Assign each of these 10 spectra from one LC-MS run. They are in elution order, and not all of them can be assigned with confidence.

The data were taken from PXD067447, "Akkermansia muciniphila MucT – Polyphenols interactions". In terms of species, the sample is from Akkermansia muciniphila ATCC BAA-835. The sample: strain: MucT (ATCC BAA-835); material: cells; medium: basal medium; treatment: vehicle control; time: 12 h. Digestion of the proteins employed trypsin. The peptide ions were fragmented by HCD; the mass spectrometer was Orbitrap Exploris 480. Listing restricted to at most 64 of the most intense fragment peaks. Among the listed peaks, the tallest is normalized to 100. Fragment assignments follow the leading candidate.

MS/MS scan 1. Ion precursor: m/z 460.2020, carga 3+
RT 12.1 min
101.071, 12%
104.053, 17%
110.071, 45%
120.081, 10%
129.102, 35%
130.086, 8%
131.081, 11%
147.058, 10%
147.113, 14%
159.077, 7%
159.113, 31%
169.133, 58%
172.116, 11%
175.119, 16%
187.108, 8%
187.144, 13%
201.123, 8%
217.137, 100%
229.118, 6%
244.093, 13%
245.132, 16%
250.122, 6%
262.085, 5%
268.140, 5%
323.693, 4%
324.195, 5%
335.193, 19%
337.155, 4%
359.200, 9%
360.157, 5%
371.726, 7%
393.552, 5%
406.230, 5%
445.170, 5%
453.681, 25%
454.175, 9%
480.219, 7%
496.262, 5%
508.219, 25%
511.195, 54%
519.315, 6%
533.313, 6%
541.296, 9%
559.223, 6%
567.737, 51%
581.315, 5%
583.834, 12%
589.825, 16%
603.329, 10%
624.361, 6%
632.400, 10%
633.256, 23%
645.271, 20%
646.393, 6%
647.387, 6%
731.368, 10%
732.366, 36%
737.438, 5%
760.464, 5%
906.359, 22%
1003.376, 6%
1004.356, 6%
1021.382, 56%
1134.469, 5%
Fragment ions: a2 = 217.137, y9 = 1021.382, y9^2 = 511.195, y10^2 = 567.737, H immonium = 110.071, y1-18 = 129.102, y5 = 508.219, y8^2 = 453.681, y11^2 = 633.256, y8 = 906.359, y6 = 645.271, M immonium = 104.053, b2 = 245.132, y1 = 147.113, y1-17 = 130.086, ID-28 internal = 201.123, y2 = 250.122, y9-17 = 1004.356, ID internal = 229.118, y9-18 = 1003.376, y10-17^2 = 559.223, MID internal = 360.157, y8-17^2 = 445.170, C(pam)S internal = 262.085, y10 = 1134.469, y3 = 337.155
Proposed peptide: IMIDC(pam)SHGNSCK (confidence 70%)

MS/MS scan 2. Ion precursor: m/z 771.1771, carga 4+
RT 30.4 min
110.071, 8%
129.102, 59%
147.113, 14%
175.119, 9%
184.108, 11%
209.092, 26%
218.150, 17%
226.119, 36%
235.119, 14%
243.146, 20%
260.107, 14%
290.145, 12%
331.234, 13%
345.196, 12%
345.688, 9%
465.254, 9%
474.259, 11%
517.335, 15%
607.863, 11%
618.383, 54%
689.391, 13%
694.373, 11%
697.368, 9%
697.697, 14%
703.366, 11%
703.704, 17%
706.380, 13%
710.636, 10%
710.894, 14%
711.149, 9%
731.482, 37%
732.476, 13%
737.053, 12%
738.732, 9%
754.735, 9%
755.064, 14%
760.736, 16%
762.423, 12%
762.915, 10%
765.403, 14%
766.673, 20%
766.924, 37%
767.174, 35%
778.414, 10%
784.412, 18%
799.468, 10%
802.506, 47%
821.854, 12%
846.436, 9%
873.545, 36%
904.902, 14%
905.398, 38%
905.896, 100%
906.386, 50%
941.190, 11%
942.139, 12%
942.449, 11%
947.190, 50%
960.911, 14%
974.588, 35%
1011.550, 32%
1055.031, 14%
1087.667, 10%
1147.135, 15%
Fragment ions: y1-18 = 129.102, y6 = 618.383, y28^3 = 947.190, y8 = 802.506, p-17^4 = 766.924, y9 = 873.545, b2-17 = 226.119, y10 = 974.588, p-17^4+i = 767.174, y20^2 = 1011.550, p-18^4 = 766.673, b2 = 243.146, b23^3 = 784.412, y2 = 218.150, b20^3+i = 703.704, b22^3 = 760.736, y5 = 517.335, y23^2 = 1147.135, PH internal = 235.119, y1 = 147.113, y3 = 331.234, b21^3 = 737.053, b9^2 = 474.259, b20^3 = 703.366, y16^2 = 799.468, y11 = 1087.667, b9-18^2 = 465.254, b6^2 = 345.688, H immonium = 110.071
Proposed peptide: NKPHVNVGTIGH(ox)VDHGKTSLTAAITSVLAK (confidence 60%) or NKPHVNVGTIGHVDH(ox)GKTSLTAAITSVLAK (confidence 10%)
Same sequence; the site is what is uncertain.

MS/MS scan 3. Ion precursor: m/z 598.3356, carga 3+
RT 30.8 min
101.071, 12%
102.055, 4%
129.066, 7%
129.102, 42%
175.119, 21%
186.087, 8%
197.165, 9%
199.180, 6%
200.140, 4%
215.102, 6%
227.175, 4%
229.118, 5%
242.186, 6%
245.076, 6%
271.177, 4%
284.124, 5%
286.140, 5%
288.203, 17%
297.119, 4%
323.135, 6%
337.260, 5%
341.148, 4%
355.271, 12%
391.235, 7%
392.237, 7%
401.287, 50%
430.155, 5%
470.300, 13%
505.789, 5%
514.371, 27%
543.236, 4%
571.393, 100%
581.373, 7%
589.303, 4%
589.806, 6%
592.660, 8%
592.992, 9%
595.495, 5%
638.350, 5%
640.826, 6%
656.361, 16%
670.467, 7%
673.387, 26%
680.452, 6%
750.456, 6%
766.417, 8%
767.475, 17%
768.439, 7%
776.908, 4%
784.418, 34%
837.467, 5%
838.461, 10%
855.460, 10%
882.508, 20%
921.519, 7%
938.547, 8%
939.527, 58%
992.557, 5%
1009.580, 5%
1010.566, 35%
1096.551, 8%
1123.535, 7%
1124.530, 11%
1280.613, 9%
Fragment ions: y5 = 571.393, y3 = 401.287, b7 = 784.418, y4 = 514.371, y1 = 175.119, y2 = 288.203, y7-17 = 767.475, b6 = 656.361, b4 = 470.300, b3 = 355.271, Q immonium = 101.071, b8 = 855.460, p-17^3+i = 592.992, GQ internal = 186.087, b7-18 = 766.417, p-17^3 = 592.660, y9 = 938.547, y6 = 670.467, AG internal = 129.066, b11 = 1123.535, y9-17 = 921.519, b2 = 242.186, DE internal = 245.076, LL-28 internal = 199.180, DEGQ internal = 430.155, b6-18 = 638.350, b3-18 = 337.260, y10 = 1009.580, LD internal = 229.118, y10-17 = 992.557, LL internal = 227.175, E immonium = 102.055, y2-17 = 271.177
Proposed peptide: KLLDEGQAGD(-h2o)NVGLLLR (confidence 85%)

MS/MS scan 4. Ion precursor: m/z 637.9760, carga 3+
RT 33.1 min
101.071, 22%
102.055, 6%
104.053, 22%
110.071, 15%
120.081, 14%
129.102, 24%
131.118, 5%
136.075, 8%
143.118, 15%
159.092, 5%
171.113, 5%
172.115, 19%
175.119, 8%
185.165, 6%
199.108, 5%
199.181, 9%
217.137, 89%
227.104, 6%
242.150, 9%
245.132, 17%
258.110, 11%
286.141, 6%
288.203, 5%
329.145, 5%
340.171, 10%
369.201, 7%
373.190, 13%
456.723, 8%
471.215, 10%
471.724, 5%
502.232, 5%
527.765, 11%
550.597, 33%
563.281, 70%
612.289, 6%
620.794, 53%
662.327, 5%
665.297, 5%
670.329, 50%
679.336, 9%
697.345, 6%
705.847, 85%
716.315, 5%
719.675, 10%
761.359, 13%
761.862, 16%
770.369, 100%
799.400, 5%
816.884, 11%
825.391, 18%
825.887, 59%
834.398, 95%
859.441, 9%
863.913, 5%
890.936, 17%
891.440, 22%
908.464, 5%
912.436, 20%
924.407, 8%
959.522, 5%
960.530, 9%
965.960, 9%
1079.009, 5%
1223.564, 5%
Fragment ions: y14^2 = 770.369, y15^2 = 834.398, a2 = 217.137, y13^2 = 705.847, y10^2 = 563.281, y15-17^2 = 825.887, y11^2 = 620.794, y12^2 = 670.329, M immonium = 104.053, y16^2+i = 891.440, Q immonium = 101.071, y15-18^2 = 825.391, b2 = 245.132, y16^2 = 890.936, y14-17^2 = 761.862, H immonium = 110.071, AV-28 internal = 143.118, F immonium = 120.081, b3 = 373.190, y14-18^2 = 761.359, y9^2 = 527.765, QE internal = 258.110, y8^2 = 471.215, y6^2 = 340.171, LQ internal = 242.150, y6 = 679.336, y1 = 175.119, y8-17 = 924.407, y3 = 369.201, AVD internal = 286.141, E immonium = 102.055, QEA internal = 329.145, AV internal = 171.113, y11-17 = 1223.564, b4 = 502.232
Proposed peptide: MLQEAVDALFDN(-nh3)GRHGR (confidence 70%)

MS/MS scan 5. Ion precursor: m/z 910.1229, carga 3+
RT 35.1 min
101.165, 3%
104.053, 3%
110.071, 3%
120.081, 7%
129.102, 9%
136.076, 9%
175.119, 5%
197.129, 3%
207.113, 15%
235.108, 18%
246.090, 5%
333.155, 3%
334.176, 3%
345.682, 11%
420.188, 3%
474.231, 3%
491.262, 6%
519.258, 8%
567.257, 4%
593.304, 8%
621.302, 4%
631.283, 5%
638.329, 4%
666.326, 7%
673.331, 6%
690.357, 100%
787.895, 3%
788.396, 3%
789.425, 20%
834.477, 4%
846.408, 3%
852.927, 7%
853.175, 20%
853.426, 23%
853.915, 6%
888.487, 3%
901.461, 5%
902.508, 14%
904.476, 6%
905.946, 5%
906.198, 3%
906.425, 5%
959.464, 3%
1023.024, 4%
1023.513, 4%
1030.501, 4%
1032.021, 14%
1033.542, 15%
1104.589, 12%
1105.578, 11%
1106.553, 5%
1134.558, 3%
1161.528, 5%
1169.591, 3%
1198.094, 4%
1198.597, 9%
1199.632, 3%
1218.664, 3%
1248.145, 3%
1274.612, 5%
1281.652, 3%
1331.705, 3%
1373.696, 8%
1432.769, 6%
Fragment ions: y6 = 690.357, y7 = 789.425, b2 = 235.108, y9 = 1033.542, a2 = 207.113, y19^2 = 1032.021, y8 = 902.508, y10 = 1104.589, y6^2 = 345.682, Y immonium = 136.076, y23^2+i = 1198.597, b6 = 519.258, y5 = 593.304, b7 = 666.326, F immonium = 120.081, y6-17 = 673.331, a6 = 491.262, y13 = 1432.769, P(ox)SAC(pam)GK internal = 631.283, y1 = 175.119, AC(pam) internal = 246.090, y23^2 = 1198.094, a7 = 638.329, y19-17^2 = 1023.513, y19-18^2 = 1023.024, y22^2 = 1169.591, M immonium = 104.053, b3 = 334.176, VP internal = 197.129, GGAF internal = 333.155, y12 = 1331.705
Proposed peptide: AYVGGAFP(ox)SAC(pam)GKTNLAMLVPPASYR (confidence 40%)

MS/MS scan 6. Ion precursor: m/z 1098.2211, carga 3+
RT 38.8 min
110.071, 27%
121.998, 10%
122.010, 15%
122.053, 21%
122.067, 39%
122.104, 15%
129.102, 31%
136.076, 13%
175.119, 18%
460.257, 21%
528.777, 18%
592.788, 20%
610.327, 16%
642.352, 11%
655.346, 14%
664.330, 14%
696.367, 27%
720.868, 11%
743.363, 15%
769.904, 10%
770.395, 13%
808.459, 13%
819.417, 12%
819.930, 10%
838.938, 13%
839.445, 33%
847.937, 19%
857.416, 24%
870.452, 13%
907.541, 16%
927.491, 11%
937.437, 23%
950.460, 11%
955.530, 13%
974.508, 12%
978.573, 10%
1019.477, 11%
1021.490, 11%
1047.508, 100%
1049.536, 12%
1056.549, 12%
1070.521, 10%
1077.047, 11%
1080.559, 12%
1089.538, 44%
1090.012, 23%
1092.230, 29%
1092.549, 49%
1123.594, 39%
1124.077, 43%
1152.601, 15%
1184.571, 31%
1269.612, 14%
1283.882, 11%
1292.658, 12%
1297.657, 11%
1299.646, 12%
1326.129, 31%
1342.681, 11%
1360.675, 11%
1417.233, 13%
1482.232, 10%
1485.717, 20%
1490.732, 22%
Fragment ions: y9 = 1047.508, p-17^3 = 1092.549, b23^2 = 1123.594, y10 = 1184.571, p-18^3 = 1092.230, H immonium = 110.071, y4 = 460.257, y13 = 1485.717, y10^2 = 592.788, b18^2 = 847.937, y1 = 175.119, b9 = 907.541, b6 = 610.327, y13^2 = 743.363, b11 = 1152.601, b18-18^2 = 838.938, b28^2 = 1417.233, b8 = 808.459, y25^2 = 1292.658, y11 = 1297.657, y20^2 = 1021.490, y8 = 950.460, b10 = 978.573
Proposed peptide: AGRLPDVVVAC(pam)VGGGSNAIGMLHPFVEDEGVR (confidence 40%)

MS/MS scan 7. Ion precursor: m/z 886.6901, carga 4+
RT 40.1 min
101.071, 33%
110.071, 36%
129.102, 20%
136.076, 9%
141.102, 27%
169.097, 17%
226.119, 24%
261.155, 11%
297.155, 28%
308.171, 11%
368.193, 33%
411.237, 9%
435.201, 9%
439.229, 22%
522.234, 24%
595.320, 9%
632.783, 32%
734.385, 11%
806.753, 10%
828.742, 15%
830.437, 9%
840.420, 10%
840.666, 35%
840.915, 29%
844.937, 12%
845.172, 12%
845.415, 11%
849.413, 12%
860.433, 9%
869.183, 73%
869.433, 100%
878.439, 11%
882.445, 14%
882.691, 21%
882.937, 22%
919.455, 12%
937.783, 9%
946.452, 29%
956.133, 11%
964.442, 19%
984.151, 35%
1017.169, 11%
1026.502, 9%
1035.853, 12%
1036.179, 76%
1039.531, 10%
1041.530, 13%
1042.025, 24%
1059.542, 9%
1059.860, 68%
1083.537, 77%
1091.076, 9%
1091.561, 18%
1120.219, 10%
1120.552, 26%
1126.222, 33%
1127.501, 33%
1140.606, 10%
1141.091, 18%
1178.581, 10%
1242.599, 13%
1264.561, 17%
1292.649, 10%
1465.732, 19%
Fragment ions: H immonium = 110.071, y10 = 1127.501, Q immonium = 101.071, b4 = 368.193, y11^2 = 632.783, b16-17^2 = 840.915, b3 = 297.155, a2 = 141.102, b20^2+i = 1042.025, y5 = 522.234, b5 = 439.229, y1-18 = 129.102, y9 = 964.442, y11 = 1264.561, b2 = 169.097, b20^2 = 1041.530, y8 = 849.413, y7 = 734.385, y3 = 261.155, b16-18^2 = 840.420, a5 = 411.237, Y immonium = 136.076, b7 = 595.320, y4 = 435.201
Proposed peptide: APQAAGVIHTDFERGFIAAEVVHYDDLVSC(pam)GGK (confidence 40%)

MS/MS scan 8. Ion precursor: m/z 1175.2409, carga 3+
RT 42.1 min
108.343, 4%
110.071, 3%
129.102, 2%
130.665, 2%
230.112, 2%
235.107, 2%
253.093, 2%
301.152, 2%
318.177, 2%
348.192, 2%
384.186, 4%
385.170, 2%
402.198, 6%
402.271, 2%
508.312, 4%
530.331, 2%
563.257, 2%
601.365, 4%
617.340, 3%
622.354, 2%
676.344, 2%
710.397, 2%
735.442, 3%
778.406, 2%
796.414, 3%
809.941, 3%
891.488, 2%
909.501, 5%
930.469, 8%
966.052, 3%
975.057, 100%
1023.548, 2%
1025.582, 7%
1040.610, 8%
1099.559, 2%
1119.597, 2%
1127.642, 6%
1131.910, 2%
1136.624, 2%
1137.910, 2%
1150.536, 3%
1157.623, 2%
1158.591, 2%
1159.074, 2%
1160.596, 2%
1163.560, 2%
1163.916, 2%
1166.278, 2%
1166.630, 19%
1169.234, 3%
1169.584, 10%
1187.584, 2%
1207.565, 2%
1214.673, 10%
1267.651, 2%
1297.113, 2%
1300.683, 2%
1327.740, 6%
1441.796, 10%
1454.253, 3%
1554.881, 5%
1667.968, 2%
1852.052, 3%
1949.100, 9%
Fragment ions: y8 = 930.469, p-17^3 = 1169.234, y5 = 617.340, H immonium = 110.071, b12 = 1150.536, y1-18 = 129.102, b2 = 253.093, b13 = 1207.565, y3 = 318.177, y3-17 = 301.152, y21^2 = 1158.591, y11 = 1267.651, b6 = 563.257, b26^2 = 1297.113, b7 = 676.344
Proposed peptide: HDGPGVLSMANAGPGTNGSQFFITHVPTDWLNGK isolated at M+1 (confidence 70%) or HDGPGVLSMANAGPGTN(deam)GSQFFITHVPTDWLNGK (confidence 15%)
Either deamidation, or the instrument picked a heavier isotope.

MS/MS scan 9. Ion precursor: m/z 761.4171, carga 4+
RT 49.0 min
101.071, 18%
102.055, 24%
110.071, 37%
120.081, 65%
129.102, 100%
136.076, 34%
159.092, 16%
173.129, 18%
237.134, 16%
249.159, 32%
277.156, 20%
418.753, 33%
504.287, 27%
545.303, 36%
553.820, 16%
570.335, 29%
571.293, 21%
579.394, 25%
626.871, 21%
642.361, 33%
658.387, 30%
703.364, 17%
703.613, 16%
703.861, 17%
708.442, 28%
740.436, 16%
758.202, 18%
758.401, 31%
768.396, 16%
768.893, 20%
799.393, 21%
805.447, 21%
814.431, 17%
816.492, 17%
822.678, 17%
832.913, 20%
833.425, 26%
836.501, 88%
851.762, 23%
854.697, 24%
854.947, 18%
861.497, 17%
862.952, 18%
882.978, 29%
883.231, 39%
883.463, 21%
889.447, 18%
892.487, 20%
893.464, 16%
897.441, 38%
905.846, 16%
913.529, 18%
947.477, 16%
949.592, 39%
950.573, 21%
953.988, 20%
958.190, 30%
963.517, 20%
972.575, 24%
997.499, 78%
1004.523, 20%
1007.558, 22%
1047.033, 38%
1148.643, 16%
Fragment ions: y1-18 = 129.102, b7 = 836.501, y17^2 = 997.499, F immonium = 120.081, b8 = 949.592, y15^2 = 897.441, y18^2 = 1047.033, b7^2 = 418.753, b6 = 708.442, b5 = 579.394, E immonium = 102.055, y16^2 = 953.988, y8 = 963.517, y13^2+i = 768.893, y14^2 = 832.913, Q immonium = 101.071, y10 = 1148.643, W immonium = 159.092, y13^2 = 768.396
Proposed peptide: LRPIVEQIVSIEESWNGKGQEFLLEK isolated at M+1 (confidence 90%)

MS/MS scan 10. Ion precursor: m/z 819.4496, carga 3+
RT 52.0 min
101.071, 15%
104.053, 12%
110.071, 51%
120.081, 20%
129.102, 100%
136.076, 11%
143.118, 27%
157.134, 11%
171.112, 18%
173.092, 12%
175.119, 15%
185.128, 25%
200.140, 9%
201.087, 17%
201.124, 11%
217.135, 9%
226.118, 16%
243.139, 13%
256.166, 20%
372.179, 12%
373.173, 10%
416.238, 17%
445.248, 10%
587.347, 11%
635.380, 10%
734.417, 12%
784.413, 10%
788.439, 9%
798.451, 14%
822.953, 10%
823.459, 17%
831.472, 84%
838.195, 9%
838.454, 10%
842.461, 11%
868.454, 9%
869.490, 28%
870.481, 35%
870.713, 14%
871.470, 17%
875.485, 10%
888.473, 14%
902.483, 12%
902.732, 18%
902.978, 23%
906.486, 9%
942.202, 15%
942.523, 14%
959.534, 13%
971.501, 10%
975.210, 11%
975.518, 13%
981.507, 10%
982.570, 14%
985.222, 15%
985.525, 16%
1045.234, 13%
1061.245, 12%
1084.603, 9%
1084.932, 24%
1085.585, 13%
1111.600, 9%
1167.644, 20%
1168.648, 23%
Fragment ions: b8-18 = 870.481, y7 = 869.490, y10 = 1168.648, F immonium = 120.081, b8-17 = 871.470, y1 = 175.119, y8 = 982.570, y6 = 798.451, b8 = 888.473, M immonium = 104.053, Y immonium = 136.076, y5 = 635.380, y15^2 = 784.413, y17-18^2 = 875.485, y9 = 1111.600
Proposed peptide: M(ox)KTPITVTVTGAAGQ(deam)IAYSLLFR isolated at M+1 (confidence 80%) or M(ox)KTPITVTVTGAAGQIAYSLLFR isolated at M+2 (confidence 10%)
Either deamidation, or the instrument picked a heavier isotope.